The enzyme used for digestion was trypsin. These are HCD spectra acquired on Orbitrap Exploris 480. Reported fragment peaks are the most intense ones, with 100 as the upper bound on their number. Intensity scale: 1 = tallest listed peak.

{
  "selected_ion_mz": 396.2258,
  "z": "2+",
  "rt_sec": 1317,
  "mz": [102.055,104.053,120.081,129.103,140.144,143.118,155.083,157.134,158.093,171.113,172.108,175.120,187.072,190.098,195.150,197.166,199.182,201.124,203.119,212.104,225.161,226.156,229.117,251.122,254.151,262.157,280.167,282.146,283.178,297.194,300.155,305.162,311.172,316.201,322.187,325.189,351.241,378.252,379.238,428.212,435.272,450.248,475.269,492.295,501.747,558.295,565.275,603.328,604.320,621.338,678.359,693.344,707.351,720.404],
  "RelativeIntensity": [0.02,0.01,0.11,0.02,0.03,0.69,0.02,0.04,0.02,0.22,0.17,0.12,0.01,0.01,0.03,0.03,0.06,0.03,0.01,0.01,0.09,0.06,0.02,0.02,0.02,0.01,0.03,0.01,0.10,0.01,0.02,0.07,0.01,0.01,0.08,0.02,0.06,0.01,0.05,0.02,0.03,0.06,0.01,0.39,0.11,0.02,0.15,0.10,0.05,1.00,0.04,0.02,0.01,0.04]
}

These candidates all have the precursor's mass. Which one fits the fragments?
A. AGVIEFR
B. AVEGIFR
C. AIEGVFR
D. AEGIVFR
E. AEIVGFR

It's B: AVEGIFR. Count of matched b and y ions: 3 for A, 9 for B, 3 for C, 3 for D and 3 for E.

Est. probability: 99%
Peak assignments: 175.12 = y1, 322.19 = y2, 435.27 = y3, 492.30 = y4, 621.34 = y5, 311.17 = y5(2+), 720.40 = y6, 171.11 = b2, 300.16 = b3, 158.09 = y1-NH3, 305.16 = y2-NH3, 475.27 = y4-NH3, 603.33 = y5-H2O, 282.15 = b3-H2O, 143.12 = a2, 187.07 = internal EG, 201.12 = internal VE-CO, 229.12 = internal VE, 102.06 = imm(E), 120.08 = imm(F)